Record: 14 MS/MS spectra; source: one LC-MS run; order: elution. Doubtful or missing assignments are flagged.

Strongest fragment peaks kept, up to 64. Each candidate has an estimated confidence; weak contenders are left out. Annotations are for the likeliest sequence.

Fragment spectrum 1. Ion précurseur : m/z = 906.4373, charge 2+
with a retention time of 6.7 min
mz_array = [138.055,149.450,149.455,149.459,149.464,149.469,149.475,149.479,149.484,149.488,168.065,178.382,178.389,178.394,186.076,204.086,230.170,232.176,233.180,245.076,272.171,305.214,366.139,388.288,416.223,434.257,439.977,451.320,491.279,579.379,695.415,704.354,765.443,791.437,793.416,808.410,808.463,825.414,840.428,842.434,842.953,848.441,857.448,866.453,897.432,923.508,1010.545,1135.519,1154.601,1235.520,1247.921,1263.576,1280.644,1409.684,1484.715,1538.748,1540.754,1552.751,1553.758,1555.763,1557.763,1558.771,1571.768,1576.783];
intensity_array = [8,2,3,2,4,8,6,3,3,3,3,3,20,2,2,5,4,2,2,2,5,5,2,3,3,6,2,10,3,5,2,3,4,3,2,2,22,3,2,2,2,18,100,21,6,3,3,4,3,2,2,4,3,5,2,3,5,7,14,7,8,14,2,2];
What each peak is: 305.214 [whole tag], 434.257 [b1], 451.320 [y1], 491.279 [b2], 579.379 [y2], 704.354 [b5-H3PO4], 765.443 [y4], 857.448 [precursor-H3PO4 2+], 897.432 [precursor-H2O 2+], 923.508 [y6], 1010.545 [y7], 1135.519 [b10-H3PO4], 1154.601 [y9], 1263.576 [b11-H3PO4], 1280.644 [y11-H3PO4]
Potential peptides:
1. (tmtpro)-EGS(ph)GSSGTGEQK(tmtpro), good, 85%
2. (tmtpro)-EGSGS(ph)SGTGEQK(tmtpro), speculative, 10%
Modified residues: a TMTpro tag on the N-terminus, phosphorylation on S3 and a TMTpro tag on K12; Precursor mass error: +0.3 ppm; Matched intensity: 39%; Cleavages seen: 8 of 11; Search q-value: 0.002; Species: Mus musculus; Neutral mass: 1810.860 Da

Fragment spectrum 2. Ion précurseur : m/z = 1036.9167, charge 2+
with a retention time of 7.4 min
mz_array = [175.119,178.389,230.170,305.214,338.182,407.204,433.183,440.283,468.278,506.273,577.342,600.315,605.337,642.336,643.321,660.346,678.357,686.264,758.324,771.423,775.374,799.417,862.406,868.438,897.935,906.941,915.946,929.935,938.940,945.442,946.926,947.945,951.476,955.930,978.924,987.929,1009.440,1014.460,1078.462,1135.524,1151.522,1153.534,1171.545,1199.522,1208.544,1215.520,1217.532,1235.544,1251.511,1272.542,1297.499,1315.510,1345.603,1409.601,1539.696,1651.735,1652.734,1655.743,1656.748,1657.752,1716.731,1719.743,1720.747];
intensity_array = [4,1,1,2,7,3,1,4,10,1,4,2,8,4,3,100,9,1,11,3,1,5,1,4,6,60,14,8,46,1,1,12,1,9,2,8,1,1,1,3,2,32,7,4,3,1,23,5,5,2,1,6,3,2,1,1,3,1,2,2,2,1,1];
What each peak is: 175.119 [y1], 305.214 [whole tag], 338.182 [y2], 407.204 [y3-H3PO4], 440.283 [a1], 468.278 [b1], 506.273 [y4-H3PO4], 577.342 [a2], 605.337 [b2], 660.346 [y6-H3PO4], 758.324 [y6], 771.423 [a4], 775.374 [y7-H3PO4], 799.417 [b4], 862.406 [y8-H3PO4], 868.438 [b5-H3PO4], 987.929 [precursor-H3PO4 2+], 1009.440 [y9-H3PO4], 1217.532 [b8-H3PO4], 1251.511 [b8-CH4SO], 1297.499 [b8-H2O], 1315.510 [b8]
Potential peptides:
1. (tmtpro)-YHGHS(ph)M(ox)SDPGVS(ph)YR, firm, 99%
Modified residues: a TMTpro tag on the N-terminus, phosphorylation on S5, oxidation on M6 and phosphorylation on S12; Precursor mass error: +0.2 ppm; Matched intensity: 45%; Cleavages seen: 6 of 13; Species: Mus musculus; Neutral mass: 2071.819 Da

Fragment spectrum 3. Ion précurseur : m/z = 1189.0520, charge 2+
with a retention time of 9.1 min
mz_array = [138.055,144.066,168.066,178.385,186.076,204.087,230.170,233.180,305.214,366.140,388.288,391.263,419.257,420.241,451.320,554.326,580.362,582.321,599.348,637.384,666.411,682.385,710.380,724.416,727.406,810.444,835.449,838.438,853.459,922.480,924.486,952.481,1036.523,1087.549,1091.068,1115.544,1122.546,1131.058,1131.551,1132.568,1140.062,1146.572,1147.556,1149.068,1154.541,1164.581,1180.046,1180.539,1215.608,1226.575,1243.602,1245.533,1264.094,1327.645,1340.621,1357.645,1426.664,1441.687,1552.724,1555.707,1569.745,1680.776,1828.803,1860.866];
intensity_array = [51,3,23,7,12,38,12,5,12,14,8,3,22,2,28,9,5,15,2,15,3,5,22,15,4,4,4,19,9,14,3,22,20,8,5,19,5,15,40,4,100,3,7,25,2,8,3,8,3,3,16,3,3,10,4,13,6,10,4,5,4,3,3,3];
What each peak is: 305.214 [whole tag], 391.263 [a1], 419.257 [b1], 451.320 [y1], 554.326 [a2], 580.362 [y2], 582.321 [b2], 637.384 [y3], 682.385 [a3], 710.380 [b3], 724.416 [y4], 810.444 [a4], 835.449 [y5-H2O], 838.438 [b4], 853.459 [y5], 922.480 [y6-H3PO4], 924.486 [a5], 952.481 [b5], 1036.523 [y7-H3PO4], 1087.549 [a6], 1115.544 [b6], 1140.062 [precursor-H3PO4 2+], 1164.581 [y8-H3PO4], 1180.046 [precursor-H2O 2+], 1180.539 [precursor-NH3 2+], 1215.608 [a7], 1226.575 [b7-NH3], 1243.602 [b7], 1245.533 [y8-NH3], 1327.645 [y9-H3PO4], 1340.621 [b8-NH3], 1357.645 [b8], 1426.664 [b9-H3PO4], 1441.687 [y10-H3PO4], 1555.707 [b10-H3PO4], 1569.745 [y11-H3PO4], 1828.803 [b13-H3PO4], 1860.866 [y13-H3PO4]
Potential peptides:
1. (tmtpro)-NYQQNYQNS(ph)ESGEK(tmtpro), firm, 99%
Modified residues: a TMTpro tag on the N-terminus, phosphorylation on S9 and a TMTpro tag on K14; Precursor mass error: +0.6 ppm; Matched intensity: 61%; Cleavages seen: 13 of 13; Species: Mus musculus; Neutral mass: 2376.089 Da

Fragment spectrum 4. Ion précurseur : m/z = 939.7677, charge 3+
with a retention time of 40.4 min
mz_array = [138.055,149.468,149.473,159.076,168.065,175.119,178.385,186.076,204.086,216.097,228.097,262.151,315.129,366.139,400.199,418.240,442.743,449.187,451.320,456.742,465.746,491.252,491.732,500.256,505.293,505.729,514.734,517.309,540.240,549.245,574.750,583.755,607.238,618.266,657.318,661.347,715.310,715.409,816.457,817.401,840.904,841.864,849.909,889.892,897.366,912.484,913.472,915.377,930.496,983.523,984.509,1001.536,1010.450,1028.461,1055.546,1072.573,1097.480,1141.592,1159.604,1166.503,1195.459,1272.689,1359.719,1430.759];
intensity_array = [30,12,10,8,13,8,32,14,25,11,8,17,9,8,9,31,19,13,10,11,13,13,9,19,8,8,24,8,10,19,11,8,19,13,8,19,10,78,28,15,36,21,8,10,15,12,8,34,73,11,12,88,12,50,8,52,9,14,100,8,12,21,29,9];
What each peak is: 159.076 [int SA], 175.119 [y1], 216.097 [int NT], 262.151 [y2], 418.240 [y4], 505.293 [b2], 517.309 [y5], 661.347 [b4-H3PO4], 715.409 [y7], 816.457 [y8], 912.484 [y9-H2O], 913.472 [y9-NH3], 915.377 [b6-H3PO4], 930.496 [y9], 983.523 [y10-H2O], 984.509 [y10-NH3], 1001.536 [y10], 1028.461 [b7-H3PO4], 1055.546 [y11-NH3], 1072.573 [y11], 1141.592 [y12-H2O], 1159.604 [y12], 1195.459 [b8-H2O], 1272.689 [y13], 1359.719 [y14], 1430.759 [y15]
Potential peptides:
1. (tmtpro)-AES(ph)SSS(ph)ISSSASLSAANTPTVGVSR, speculative, 25%
2. (tmtpro)-AES(ph)SS(ph)SISSSASLSAANTPTVGVSR, speculative, 25%
3. (tmtpro)-AESS(ph)S(ph)SISSSASLSAANTPTVGVSR, speculative, 15%
4. (tmtpro)-AESS(ph)SS(ph)ISSSASLSAANTPTVGVSR, speculative, 15%
Neutral mass: 2816.281 Da

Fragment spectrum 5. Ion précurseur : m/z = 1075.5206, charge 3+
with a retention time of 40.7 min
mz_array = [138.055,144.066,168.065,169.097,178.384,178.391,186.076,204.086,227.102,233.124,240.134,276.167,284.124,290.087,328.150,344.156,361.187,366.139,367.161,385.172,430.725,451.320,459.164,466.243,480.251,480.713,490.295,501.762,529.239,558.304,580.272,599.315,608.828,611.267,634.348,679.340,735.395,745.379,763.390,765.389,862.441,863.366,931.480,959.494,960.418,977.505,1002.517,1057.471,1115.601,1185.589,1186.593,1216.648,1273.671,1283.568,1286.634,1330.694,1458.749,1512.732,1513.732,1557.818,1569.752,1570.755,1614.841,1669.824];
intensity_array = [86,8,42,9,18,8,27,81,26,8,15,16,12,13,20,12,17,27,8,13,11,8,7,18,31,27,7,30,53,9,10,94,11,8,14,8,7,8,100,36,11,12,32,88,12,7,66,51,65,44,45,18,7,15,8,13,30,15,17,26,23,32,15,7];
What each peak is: 169.097 [int PA], 227.102 [int EP], 240.134 [int PAA], 276.167 [y2], 284.124 [int GPE], 328.150 [int PET], 344.156 [int TGGQ], 385.172 [int SEPA], 459.164 [int PPPS(ph)], 480.251 [y9-H3PO4 2+], 480.713 [y8 2+], 490.295 [b2], 529.239 [y9 2+], 599.315 [y5], 634.348 [b4], 735.395 [a5], 745.379 [b5-H2O], 763.390 [b5], 765.389 [y7-H3PO4], 862.441 [y8-H3PO4], 863.366 [y7], 931.480 [b7], 959.494 [y9-H3PO4], 960.418 [y8], 1002.517 [b8], 1057.471 [y9], 1115.601 [b9], 1185.589 [y11-H3PO4], 1186.593 [y11-H3PO4 isotope], 1216.648 [b10], 1273.671 [b11], 1283.568 [y11], 1286.634 [y12-H3PO4], 1330.694 [b12], 1458.749 [b13], 1512.732 [y14-H3PO4], 1513.732 [y14-H3PO4 isotope], 1557.818 [b14], 1569.752 [y15-H3PO4], 1570.755 [y15-H3PO4 isotope], 1614.841 [b15]
Potential peptides:
1. (tmtpro)-GQGSEPAAITGGQVGPETPEPPPS(ph)PPETR, firm, 99%
Modified residues: a TMTpro tag on the N-terminus and phosphorylation on S24; Precursor mass error: +1.3 ppm; Matched intensity: 71%; Cleavages seen: 18 of 28; Species: Mus musculus; Neutral mass: 3223.540 Da

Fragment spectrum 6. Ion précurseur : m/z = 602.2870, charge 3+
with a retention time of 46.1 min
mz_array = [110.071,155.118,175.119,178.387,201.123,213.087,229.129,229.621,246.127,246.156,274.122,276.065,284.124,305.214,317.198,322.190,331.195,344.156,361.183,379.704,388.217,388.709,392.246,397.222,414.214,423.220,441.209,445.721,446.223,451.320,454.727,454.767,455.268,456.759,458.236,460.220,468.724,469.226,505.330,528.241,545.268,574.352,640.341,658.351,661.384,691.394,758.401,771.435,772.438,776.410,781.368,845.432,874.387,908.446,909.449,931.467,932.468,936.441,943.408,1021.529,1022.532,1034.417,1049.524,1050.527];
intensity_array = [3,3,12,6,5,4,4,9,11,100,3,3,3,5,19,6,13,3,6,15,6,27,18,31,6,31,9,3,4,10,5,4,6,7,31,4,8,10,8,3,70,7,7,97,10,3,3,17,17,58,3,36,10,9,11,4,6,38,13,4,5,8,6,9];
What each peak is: 175.119 [y1], 201.123 [int LS], 213.087 [int PD], 229.129 [y2-NH3], 229.621 [y4 2+], 246.127 [int C(cam)I-CO], 246.156 [y2], 274.122 [int C(cam)I], 276.065 [int DC(cam)], 284.124 [int PDA], 305.214 [whole tag], 344.156 [y3-NH3], 361.183 [y3], 392.246 [b1], 441.209 [y4-NH3], 458.236 [y4], 505.330 [b2], 528.241 [y5-NH3], 545.268 [y5], 574.352 [b3-H3PO4], 640.341 [y6-H2O], 658.351 [y6], 661.384 [b4-H3PO4], 771.435 [y7], 776.410 [b5-H3PO4], 874.387 [b5], 931.467 [y8], 936.441 [b6-H3PO4], 1034.417 [b6], 1049.524 [b7-H3PO4]
Potential peptides:
1. (tmtpro)-SLS(ph)SDC(cam)ILSPDAR, fair, 65%
2. (tmtpro)-SLSS(ph)DC(cam)ILSPDAR, speculative, 35%
Species: Mus musculus; Neutral mass: 1803.839 Da

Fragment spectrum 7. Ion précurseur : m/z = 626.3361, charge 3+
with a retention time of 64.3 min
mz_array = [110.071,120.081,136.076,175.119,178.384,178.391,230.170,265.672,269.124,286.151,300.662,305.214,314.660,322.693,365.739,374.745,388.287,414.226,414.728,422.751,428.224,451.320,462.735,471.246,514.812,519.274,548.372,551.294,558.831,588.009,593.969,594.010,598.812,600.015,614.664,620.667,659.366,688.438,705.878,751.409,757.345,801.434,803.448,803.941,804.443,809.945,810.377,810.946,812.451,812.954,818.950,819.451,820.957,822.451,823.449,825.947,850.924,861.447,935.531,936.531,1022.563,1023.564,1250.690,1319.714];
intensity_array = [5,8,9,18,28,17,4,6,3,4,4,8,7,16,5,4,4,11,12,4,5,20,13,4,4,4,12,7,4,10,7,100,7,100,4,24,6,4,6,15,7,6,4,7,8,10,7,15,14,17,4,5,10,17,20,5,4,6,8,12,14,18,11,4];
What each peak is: 120.081 [F immonium], 175.119 [y1], 265.672 [b2-H3PO4 2+], 286.151 [y2-NH3], 305.214 [whole tag], 314.660 [b2 2+], 322.693 [b3-H3PO4 2+], 422.751 [b5-H3PO4 2+], 428.224 [b4 2+], 462.735 [b5-H2O 2+], 514.812 [b7-H3PO4 2+], 519.274 [b6-H2O 2+], 551.294 [y4], 620.667 [precursor-NH3 3+], 751.409 [y6], 804.443 [y7-H2O], 822.451 [y7], 935.531 [y8], 1022.563 [y9], 1023.564 [y9 isotope]
Potential peptides:
1. (tmtpro)-RS(ph)NLSLASLTFQR, firm, 99%
Modified residues: a TMTpro tag on the N-terminus and phosphorylation on S2; Precursor mass error: -1.5 ppm; Matched intensity: 27%; Cleavages seen: 7 of 12; Species: Mus musculus; Neutral mass: 1875.986 Da

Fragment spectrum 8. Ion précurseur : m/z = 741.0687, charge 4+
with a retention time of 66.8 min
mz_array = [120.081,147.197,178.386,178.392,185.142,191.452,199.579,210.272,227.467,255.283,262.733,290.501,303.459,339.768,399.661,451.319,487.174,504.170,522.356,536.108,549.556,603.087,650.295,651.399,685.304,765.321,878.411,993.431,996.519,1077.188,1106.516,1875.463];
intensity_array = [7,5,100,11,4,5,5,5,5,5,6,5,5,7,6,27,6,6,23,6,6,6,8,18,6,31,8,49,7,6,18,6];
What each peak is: 120.081 [F immonium], 451.319 [y1], 522.356 [y2], 650.295 [b3], 651.399 [y3], 765.321 [b4], 878.411 [b5], 993.431 [b6], 996.519 [y6], 1106.516 [b7]
Potential peptides:
1. (tmtpro)-DDDDIDLFGS(ph)DDEEESEEAK(tmtpro), fair, 80%
2. (tmtpro)-DDDDIDLFGSDDEEES(ph)EEAK(tmtpro), speculative, 15%
Neutral mass: 2960.246 Da

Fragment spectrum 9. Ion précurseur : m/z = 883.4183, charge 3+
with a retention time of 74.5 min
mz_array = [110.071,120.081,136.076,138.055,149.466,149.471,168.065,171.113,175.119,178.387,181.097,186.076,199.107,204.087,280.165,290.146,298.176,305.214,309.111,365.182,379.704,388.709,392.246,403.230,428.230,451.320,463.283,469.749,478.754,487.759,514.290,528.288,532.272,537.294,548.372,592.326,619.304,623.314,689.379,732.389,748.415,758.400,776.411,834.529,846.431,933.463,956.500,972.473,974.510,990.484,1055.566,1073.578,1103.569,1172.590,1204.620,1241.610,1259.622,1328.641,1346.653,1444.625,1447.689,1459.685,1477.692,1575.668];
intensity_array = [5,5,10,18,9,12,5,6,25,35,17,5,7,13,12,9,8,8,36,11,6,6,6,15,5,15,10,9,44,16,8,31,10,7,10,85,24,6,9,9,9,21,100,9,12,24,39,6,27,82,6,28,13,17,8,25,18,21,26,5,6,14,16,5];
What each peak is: 171.113 [int LG], 175.119 [y1], 181.097 [int PT-H2O], 199.107 [int PT], 280.165 [int PTV-H2O], 290.146 [y2], 298.176 [int PTV], 305.214 [whole tag], 392.246 [b1], 403.230 [y3], 463.283 [b2], 532.272 [y4], 592.326 [b3], 619.304 [y5], 689.379 [b4], 732.389 [y6], 748.415 [a5], 758.400 [b5-H2O], 776.411 [b5], 846.431 [y7], 933.463 [y8], 956.500 [b7-H2O], 972.473 [y9-H2O], 974.510 [b7], 990.484 [y9], 1055.566 [b8-H2O], 1073.578 [b8], 1103.569 [y10], 1172.590 [y11-H3PO4], 1204.620 [b9], 1259.622 [y12-H3PO4], 1346.653 [y13-H3PO4], 1444.625 [y13], 1477.692 [y14-H3PO4], 1575.668 [y14]
Potential peptides:
1. (tmtpro)-SAEPSPTVMSSS(ph)LGSNLSELDR, good, 90%
2. (tmtpro)-SAEPSPTVMSS(ph)SLGSNLSELDR, speculative, 10%
Modified residues: a TMTpro tag on the N-terminus and phosphorylation on S12; Precursor mass error: -1.6 ppm; Matched intensity: 64%; Cleavages seen: 18 of 21; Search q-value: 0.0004; Species: Mus musculus; Neutral mass: 2647.233 Da

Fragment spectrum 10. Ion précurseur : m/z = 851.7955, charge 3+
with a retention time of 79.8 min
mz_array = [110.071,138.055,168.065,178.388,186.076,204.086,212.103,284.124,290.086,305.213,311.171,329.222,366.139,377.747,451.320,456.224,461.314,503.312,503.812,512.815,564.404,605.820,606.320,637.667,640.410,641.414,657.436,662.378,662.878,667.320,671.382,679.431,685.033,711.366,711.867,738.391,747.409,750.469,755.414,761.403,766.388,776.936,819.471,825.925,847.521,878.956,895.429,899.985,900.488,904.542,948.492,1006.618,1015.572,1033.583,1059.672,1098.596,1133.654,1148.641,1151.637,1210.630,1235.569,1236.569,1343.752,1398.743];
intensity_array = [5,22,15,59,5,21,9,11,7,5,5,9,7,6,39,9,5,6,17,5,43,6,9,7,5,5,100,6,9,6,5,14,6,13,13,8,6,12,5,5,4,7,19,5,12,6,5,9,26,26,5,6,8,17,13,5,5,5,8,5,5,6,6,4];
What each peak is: 212.103 [int NP], 284.124 [int EGP], 305.213 [whole tag], 311.171 [int PNV], 329.222 [b3-H3PO4 2+], 377.747 [b4-H3PO4 2+], 451.320 [y1], 456.224 [int PPFN], 461.314 [b1], 564.404 [y2], 605.820 [b7 2+], 606.320 [b7 2+ isotope], 657.436 [b3-H3PO4], 662.378 [b9-H3PO4 2+], 662.878 [b9-H3PO4 2+ isotope], 667.320 [int PPFNPN], 679.431 [y3], 711.366 [b9 2+], 711.867 [b9 2+ isotope], 738.391 [b3-NH3], 750.469 [y4], 755.414 [b3], 847.521 [y5], 899.985 [y14 2+], 904.542 [y6], 1015.572 [y7-H2O], 1033.583 [y7], 1210.630 [b7], 1343.752 [y10]
Potential peptides:
1. (tmtpro)-RLT(ph)PPFNPNVEGPADLK(tmtpro), firm, 99%
Modified residues: a TMTpro tag on the N-terminus, phosphorylation on T3 and a TMTpro tag on K17; Precursor mass error: -0.1 ppm; Matched intensity: 55%; Cleavages seen: 11 of 16; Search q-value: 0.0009; Species: Mus musculus; Neutral mass: 2552.365 Da

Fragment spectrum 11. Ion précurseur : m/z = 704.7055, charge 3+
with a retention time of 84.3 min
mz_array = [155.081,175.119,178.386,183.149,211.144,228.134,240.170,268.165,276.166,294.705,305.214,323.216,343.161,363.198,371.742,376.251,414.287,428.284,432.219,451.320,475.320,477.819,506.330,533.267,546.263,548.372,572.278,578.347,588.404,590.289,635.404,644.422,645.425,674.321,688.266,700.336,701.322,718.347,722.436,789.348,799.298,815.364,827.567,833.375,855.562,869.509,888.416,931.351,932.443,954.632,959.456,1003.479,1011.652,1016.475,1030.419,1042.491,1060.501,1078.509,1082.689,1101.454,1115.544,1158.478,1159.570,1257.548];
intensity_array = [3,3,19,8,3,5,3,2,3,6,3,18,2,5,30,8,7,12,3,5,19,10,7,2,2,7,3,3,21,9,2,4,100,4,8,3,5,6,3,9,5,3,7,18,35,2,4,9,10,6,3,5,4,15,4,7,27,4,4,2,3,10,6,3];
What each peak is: 155.081 [int GP], 175.119 [y1], 183.149 [int PL-CO], 211.144 [int PL], 228.134 [int VGA], 268.165 [int LGP], 276.166 [y2], 305.214 [whole tag], 343.161 [int VDQ], 363.198 [y3], 376.251 [b1], 432.219 [y4-H3PO4], 475.320 [b2], 533.267 [y5-H3PO4], 588.404 [b3], 590.289 [y6-H3PO4], 645.425 [b4], 688.266 [y6], 718.347 [y7-H3PO4], 799.298 [y7-NH3], 827.567 [a6], 833.375 [y8-H3PO4], 855.562 [b6], 931.351 [y8], 932.443 [y9-H3PO4], 954.632 [b7], 1003.479 [y10-H3PO4], 1011.652 [b8], 1030.419 [y9], 1060.501 [y11-H3PO4], 1082.689 [b9], 1101.454 [y10], 1158.478 [y11], 1159.570 [y12-H3PO4], 1257.548 [y12]
Potential peptides:
1. (tmtpro)-AVLGPLVGAVDQGTS(ph)STR, good, 85%
2. (tmtpro)-AVLGPLVGAVDQGT(ph)SSTR, speculative, 5%
3. (tmtpro)-AVLGPLVGAVDQGTSS(ph)TR, speculative, 5%
Modified residues: a TMTpro tag on the N-terminus and phosphorylation on S15; Precursor mass error: -0.1 ppm; Matched intensity: 65%; Cleavages seen: 13 of 17; Neutral mass: 2111.095 Da

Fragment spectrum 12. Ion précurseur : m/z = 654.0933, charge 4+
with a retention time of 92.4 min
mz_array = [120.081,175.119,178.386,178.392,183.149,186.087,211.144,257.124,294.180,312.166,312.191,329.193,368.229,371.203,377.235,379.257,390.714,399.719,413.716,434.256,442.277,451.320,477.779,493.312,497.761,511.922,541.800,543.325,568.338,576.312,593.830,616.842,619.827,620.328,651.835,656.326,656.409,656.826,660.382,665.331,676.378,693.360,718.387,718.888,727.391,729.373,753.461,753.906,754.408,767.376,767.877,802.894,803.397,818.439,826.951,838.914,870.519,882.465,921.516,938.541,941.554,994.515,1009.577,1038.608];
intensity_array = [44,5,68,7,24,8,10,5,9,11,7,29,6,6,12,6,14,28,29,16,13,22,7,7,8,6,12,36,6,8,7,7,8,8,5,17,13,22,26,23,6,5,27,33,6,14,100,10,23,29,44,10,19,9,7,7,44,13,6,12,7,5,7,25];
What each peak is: 120.081 [F immonium], 175.119 [y1], 183.149 [int PL-CO], 186.087 [int GQ], 211.144 [int PL], 257.124 [int AGQ], 294.180 [int PLT-H2O], 312.166 [y3-NH3], 312.191 [int PLT], 329.193 [y3], 368.229 [y7-H2O 2+], 371.203 [b3 2+], 377.235 [y7 2+], 442.277 [y4], 541.800 [b6 2+], 543.325 [y5], 576.312 [b7-H2O 2+], 656.326 [b8-H2O 2+], 656.409 [y6], 656.826 [b8-H2O 2+ isotope], 665.331 [b8 2+], 718.387 [b10-H3PO4 2+], 718.888 [b10-H3PO4 2+ isotope], 753.461 [y7], 753.906 [b11-H3PO4 2+], 767.376 [b10 2+], 767.877 [b10 2+ isotope], 802.894 [b11 2+], 803.397 [b11 2+ isotope], 921.516 [y9-NH3], 938.541 [y9], 1009.577 [y10]
Potential peptides:
1. (tmtpro)-RIS(ph)IVESC(cam)FGAAGQPLTIPGR, fair, 80%
2. (tmtpro)-RISIVES(ph)C(cam)FGAAGQPLTIPGR, speculative, 15%
Species: Mus musculus; Neutral mass: 2612.344 Da

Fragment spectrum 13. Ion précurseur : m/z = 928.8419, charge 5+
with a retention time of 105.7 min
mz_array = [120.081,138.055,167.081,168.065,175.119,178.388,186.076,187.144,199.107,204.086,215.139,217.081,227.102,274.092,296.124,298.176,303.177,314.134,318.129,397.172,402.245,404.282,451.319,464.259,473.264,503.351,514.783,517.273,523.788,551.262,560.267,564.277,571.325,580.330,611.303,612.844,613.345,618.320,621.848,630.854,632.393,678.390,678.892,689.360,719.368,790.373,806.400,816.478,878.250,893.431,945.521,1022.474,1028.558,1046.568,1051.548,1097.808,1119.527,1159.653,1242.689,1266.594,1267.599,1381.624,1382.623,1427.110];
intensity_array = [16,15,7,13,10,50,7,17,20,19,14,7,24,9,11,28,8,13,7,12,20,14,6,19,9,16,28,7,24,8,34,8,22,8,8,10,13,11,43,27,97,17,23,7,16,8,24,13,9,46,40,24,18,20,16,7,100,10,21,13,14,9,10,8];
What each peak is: 120.081 [F immonium], 175.119 [y1], 187.144 [int TL-CO], 199.107 [int TP], 215.139 [int TL], 217.081 [int SE], 227.102 [int EP], 296.124 [int EPS-H2O], 303.177 [y2], 314.134 [int EPS], 318.129 [int SET], 402.245 [y3], 404.282 [b1], 503.351 [b2], 517.273 [y4], 551.262 [y10-H2O 2+], 560.267 [y10 2+], 564.277 [int PTEVH], 618.320 [y5], 632.393 [b3], 719.368 [y6], 806.400 [y7], 816.478 [b5], 893.431 [y8], 945.521 [b6], 1022.474 [y9], 1028.558 [b7-H2O], 1046.568 [b7], 1119.527 [y10], 1159.653 [b8], 1242.689 [b9-H2O], 1266.594 [y11], 1267.599 [y11 isotope], 1381.624 [y12], 1382.623 [y12 isotope]
Potential peptides:
1. (tmtpro)-VVEPSETLTIVSETPTEVHPEPS(ph)PSTMDFPESSTTDVQR, tentative, 45%
2. (tmtpro)-VVEPSETLTIVSET(ph)PTEVHPEPSPSTMDFPESSTTDVQR, speculative, 15%
3. (tmtpro)-VVEPSETLTIVSETPTEVHPEPSPS(ph)TMDFPESSTTDVQR, speculative, 15%
4. (tmtpro)-VVEPSETLTIVS(ph)ETPTEVHPEPSPSTMDFPESSTTDVQR, speculative, 10%
Neutral mass: 4639.173 Da

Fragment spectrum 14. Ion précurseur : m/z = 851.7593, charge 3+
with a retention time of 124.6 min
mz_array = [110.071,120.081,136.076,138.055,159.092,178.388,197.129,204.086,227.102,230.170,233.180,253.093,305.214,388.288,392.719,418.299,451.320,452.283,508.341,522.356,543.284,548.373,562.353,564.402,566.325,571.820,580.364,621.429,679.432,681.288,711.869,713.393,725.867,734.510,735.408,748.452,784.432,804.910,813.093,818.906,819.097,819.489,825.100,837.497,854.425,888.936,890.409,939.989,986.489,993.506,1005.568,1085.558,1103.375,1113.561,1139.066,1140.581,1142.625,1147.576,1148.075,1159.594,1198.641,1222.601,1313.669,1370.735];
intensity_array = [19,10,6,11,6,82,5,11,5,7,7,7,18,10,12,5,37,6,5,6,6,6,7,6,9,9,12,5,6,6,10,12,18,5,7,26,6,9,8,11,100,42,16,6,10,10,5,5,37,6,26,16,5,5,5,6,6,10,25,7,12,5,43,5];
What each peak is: 110.071 [H immonium], 120.081 [F immonium], 159.092 [W immonium], 253.093 [int DH], 305.214 [whole tag], 451.320 [y1], 452.283 [b1], 562.353 [y2-H2O], 566.325 [b2], 571.820 [y7-H3PO4 2+], 580.364 [y2], 679.432 [y3], 713.393 [b3], 725.867 [b10 2+], 735.408 [y10-H3PO4 2+], 748.452 [y4-H3PO4], 784.432 [b4], 818.906 [b11 2+], 819.097 [precursor-H3PO4 3+], 819.489 [y5-H3PO4], 854.425 [b12 2+], 888.936 [b13-H3PO4 2+], 986.489 [b6], 1005.568 [y6-H3PO4], 1085.558 [b7], 1142.625 [y7-H3PO4], 1198.641 [b8], 1222.601 [y7-H2O], 1313.669 [b9], 1370.735 [y9-H3PO4]
Potential peptides:
1. (tmtpro)-FNFASDVIDHWAS(ph)VEK(tmtpro), firm, 99%
Modified residues: a TMTpro tag on the N-terminus, phosphorylation on S13 and a TMTpro tag on K16; Precursor mass error: -1.5 ppm; Matched intensity: 62%; Cleavages seen: 14 of 15; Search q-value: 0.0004; Species: Mus musculus; Neutral mass: 2552.256 Da

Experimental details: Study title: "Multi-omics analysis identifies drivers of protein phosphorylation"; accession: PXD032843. Sample organism: Mus musculus. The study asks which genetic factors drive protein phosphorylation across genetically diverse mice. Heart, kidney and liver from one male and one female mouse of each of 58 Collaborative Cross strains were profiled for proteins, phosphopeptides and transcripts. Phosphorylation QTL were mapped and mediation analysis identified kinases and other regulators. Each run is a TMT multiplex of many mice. Sample details: strain: Collaborative Cross strains (mixed in multiplex); material: kidney; treatment: fasted 6 hours; extract: Fe-NTA phosphopeptide enrichment; multiplexed samples: male and female mice of 58 Collaborative Cross strains plus pooled reference. Proteolysis was carried out with trypsin. Fragmentation | HCD.